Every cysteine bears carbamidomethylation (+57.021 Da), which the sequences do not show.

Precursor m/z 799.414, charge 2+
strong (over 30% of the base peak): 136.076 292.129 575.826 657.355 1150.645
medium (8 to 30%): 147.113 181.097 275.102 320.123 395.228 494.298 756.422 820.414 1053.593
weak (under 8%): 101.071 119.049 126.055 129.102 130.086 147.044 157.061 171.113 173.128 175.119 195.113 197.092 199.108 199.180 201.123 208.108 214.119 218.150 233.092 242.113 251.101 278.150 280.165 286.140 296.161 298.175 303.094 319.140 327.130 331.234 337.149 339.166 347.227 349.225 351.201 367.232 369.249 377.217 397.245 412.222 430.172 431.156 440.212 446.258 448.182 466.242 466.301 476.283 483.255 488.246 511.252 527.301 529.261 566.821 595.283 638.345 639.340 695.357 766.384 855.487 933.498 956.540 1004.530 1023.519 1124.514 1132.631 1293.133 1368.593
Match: (ac)-NYQPPTVVPGGDLAK
Probability: 99%
Modified residues: acetylation on the N-terminus
Formula: C72H112N18O23
Calculated mass: 1596.8148 Da
Bonds covered: 12 of 14
Fragment ions: 101.071 -> imm. Q, 129.102 -> y1-H2O, 130.086 -> y1-NH3, 136.076 -> imm. Y, 147.113 -> y1, 157.061 -> b1, 171.113 -> int. PT-CO, 181.097 -> int. PT-H2O, 195.113 -> int. PP, 199.108 -> int. PT, 201.123 -> y2-NH3, 218.150 -> y2, 278.150 -> int. PPT-H2O, 280.165 -> int. PTV-H2O, 286.140 -> int. GDL, 292.129 -> a2, 296.161 -> int. PPT, 298.175 -> int. PTV, 303.094 -> b2-NH3, 320.123 -> b2, 327.130 -> int. PGGD, 331.234 -> y3, 395.228 -> int. PPTV, 397.245 -> int. PTVV, 430.172 -> b3-H2O, 431.156 -> b3-NH3, 440.212 -> int. PGGDL, 446.258 -> y4, 448.182 -> b3, 494.298 -> int. PPTVV, 511.252 -> int. PGGDLA, 527.301 -> y11++, 566.821 -> y12-H2O++, 575.826 -> y12++, 639.340 -> y7-H2O, 657.355 -> y7, 756.422 -> y8, 855.487 -> y9, 956.540 -> y10, 1053.593 -> y11, 1132.631 -> y12-H2O, 1150.645 -> y12

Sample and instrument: The specimen is from Homo sapiens. Brain homogenized in SDS buffer, ultracentrifuged; pellet solubilized in formic acid; reduced, alkylated, trypsin digested; ERLIC (amine column) fractionation into ~26 fractions; nano C18 LC on Q Exactive, data-dependent HCD top10. The sample: run type: fraction series; material: post-mortem brain tissue; clinical group: dementia; fraction: ERLIC fraction 11. Fragmentation was carried out by HCD.